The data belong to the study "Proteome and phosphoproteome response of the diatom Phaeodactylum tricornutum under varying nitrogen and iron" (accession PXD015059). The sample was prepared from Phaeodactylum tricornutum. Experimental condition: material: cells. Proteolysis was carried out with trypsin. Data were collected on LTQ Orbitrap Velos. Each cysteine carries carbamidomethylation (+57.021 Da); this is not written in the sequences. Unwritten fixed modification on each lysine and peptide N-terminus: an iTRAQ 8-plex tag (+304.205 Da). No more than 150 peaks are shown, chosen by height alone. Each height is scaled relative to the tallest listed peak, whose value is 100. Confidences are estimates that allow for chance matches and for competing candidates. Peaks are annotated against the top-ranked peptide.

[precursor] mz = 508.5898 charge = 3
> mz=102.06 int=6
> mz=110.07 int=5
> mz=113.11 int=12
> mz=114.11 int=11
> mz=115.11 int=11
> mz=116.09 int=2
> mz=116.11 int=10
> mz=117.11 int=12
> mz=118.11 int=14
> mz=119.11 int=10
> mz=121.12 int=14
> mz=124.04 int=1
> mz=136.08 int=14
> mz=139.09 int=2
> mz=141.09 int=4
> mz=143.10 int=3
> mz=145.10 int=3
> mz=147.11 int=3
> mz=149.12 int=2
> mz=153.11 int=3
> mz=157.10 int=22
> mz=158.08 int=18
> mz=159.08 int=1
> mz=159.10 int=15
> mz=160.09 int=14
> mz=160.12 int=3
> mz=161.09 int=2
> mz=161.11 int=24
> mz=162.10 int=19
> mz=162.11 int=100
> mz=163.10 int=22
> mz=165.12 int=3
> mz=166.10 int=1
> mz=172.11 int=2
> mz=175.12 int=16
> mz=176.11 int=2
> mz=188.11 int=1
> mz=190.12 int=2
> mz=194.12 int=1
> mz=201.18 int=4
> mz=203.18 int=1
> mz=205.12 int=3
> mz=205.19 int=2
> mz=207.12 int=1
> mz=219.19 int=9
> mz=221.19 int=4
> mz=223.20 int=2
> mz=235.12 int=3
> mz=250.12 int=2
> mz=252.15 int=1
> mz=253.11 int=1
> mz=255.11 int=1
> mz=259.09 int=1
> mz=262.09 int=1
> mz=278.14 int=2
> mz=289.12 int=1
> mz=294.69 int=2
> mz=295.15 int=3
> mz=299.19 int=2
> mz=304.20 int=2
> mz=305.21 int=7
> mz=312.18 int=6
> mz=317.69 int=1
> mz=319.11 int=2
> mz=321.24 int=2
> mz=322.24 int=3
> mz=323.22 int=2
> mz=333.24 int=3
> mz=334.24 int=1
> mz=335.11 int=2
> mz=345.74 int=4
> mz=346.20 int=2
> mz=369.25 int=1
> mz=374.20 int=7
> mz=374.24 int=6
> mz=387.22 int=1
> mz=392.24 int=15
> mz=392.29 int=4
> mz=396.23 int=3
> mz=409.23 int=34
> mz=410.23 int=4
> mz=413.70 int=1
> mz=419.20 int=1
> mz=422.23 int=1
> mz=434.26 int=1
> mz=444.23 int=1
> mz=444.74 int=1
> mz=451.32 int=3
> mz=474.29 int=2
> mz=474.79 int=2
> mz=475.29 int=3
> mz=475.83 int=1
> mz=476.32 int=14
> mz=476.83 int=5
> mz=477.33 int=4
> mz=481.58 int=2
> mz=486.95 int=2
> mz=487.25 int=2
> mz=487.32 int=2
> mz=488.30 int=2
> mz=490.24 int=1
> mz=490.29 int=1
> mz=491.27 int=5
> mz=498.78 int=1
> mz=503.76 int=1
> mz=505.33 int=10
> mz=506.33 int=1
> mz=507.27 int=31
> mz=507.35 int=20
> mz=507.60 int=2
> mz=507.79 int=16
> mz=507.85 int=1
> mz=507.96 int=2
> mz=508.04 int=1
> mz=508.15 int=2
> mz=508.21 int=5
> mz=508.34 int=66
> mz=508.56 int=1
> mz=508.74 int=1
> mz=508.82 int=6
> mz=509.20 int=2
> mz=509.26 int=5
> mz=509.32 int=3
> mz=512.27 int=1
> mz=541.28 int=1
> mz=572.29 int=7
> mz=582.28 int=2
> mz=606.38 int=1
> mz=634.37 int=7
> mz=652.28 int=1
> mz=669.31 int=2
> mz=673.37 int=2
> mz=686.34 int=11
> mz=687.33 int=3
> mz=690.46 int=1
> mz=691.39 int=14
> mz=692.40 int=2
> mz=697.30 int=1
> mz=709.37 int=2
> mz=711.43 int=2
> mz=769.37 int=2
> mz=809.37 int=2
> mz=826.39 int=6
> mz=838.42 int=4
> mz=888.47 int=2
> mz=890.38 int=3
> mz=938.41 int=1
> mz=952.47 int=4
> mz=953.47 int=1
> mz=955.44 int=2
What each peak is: 409.23 (y3), 175.12 (y1), 392.24 (b1), 136.08 (imm(Y)), 691.39 (b4), 118.11 (reporter ion), 121.12 (reporter ion), 117.11 (reporter ion), 113.11 (reporter ion), 686.34 (y5), 114.11 (reporter ion), 115.11 (reporter ion), 505.33 (b2), 116.11 (reporter ion), 119.11 (reporter ion), 572.29 (y4), 305.21 (tag ion), 634.37 (b3), 826.39 (y7-CH4SO), 102.06 (imm(E)), 312.18 (y2), 110.07 (imm(H)), 410.23 (y3 iso1), 952.47 (b6), 838.42 (b5), 205.12 (y3++), 890.38 (y7), 687.33 (y5 iso1), 295.15 (y2-NH3), 278.14 (y4-NH3++), 487.32 (b2-H2O), 888.47 (b6-CH4SO), 955.44 (y8-CH4SO), 319.11 (int(GM[Oxidation]N)), 692.40 (b4 iso1), 673.37 (b4-H2O), 769.37 (y6-CH4SO), 669.31 (y5-NH3), 506.33 (b2 iso1), 953.47 (b6 iso1), 606.38 (a3)
Sequences that fit:
* SLEGM[Oxidation]NYPHR [0.99]
Modifications: oxidation on M5
Chemical formula: C58[13C]7H102N19[15N]O20S
Precursor error: -1.9 ppm
Matched intensity: 33%
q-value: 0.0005
Source protein: Uncharacterized protein (PTTT1_LOCUS21064, A0A8J9S8G5)
Location: 169-178
Protein's organism: Phaeodactylum tricornutum
Neutral mass: 1522.748 Da
Order not shown by the fragments: none